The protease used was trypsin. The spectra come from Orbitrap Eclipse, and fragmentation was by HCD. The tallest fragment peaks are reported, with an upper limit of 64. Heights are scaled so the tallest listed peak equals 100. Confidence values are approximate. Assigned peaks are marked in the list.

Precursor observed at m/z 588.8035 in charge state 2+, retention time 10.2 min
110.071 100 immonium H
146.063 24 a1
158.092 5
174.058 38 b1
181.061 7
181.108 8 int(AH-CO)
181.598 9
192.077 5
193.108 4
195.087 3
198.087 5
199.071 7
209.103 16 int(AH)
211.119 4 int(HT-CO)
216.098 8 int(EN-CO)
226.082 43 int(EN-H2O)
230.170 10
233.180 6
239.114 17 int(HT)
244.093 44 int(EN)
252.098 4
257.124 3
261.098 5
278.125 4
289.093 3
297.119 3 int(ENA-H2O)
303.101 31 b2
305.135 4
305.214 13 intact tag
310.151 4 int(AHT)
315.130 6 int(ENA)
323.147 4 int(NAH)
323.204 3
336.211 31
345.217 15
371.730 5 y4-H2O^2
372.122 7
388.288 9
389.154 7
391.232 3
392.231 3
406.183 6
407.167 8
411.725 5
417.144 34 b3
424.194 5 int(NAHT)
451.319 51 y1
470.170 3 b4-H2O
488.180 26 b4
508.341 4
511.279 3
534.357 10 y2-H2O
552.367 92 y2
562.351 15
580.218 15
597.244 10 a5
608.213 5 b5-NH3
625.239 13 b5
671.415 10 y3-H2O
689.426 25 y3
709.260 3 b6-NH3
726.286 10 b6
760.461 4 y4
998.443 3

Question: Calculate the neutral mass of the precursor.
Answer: Subtract 1.00728 from the m/z and multiply the result by 2: 1175.592 Da.

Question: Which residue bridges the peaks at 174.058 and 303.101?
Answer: Gap 129.043: glutamate (E), residue mass 129.043.

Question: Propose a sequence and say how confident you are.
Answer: {"(ac)-MENAHTK(tmtpro)": "firm"}

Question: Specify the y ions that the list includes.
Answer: y1, y2, y3 and y4.

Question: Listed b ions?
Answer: b1, b2, b3, b4, b5 and b6.

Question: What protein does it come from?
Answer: Sarcoplasmic/endoplasmic reticulum calcium ATPase 2 (Atp2a2, O55143), residues 1 to 7.

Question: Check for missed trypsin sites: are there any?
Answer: The peptide contains none.